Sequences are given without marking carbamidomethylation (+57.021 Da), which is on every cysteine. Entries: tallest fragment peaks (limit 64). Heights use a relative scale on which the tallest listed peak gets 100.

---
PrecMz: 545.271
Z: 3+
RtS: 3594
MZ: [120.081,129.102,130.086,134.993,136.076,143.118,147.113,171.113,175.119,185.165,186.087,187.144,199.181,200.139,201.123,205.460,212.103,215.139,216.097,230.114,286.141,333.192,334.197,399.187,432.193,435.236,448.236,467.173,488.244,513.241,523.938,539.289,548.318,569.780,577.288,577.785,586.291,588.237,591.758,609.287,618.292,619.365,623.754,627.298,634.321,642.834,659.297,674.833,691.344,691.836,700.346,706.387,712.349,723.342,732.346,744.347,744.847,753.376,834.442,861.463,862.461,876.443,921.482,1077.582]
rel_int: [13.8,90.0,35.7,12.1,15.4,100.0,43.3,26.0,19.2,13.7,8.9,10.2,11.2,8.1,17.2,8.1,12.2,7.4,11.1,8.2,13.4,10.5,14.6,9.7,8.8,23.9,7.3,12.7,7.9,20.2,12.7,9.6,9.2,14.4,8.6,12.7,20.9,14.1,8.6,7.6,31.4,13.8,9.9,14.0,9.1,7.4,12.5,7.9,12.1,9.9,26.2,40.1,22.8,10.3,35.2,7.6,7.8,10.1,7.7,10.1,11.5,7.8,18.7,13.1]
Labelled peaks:
147.11 y1+
618.29 y10++
674.83 y11++
732.35 y12++
171.11 b2+
286.14 b3+
467.17 b8++
588.24 b10++
623.75 b11++
744.35 b13++
129.10 y1-H2O+
130.09 y1-NH3+
586.29 y10-CH4SO++
609.29 y10-H2O++
642.83 y11-CH4SO++
700.35 y12-CH4SO++
723.34 y12-H2O++
143.12 a2+
523.94 precursor-CH4SO+++
744.85 b13++ iso1
Best match: AVDIPHM[Oxidation]DIEALKK, carrying a calcium ion in place of two protons (+37.947 Da) at an undetermined site
Assignment confidence: 90%
Other contenders: nothing close
Species: Homo sapiens

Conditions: Taxonomy: Homo sapiens. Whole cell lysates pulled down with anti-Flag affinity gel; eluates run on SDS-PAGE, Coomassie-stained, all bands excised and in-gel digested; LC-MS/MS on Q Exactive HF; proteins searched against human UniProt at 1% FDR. Digestion of the proteins employed trypsin. Setup: Q Exactive HF, HCD.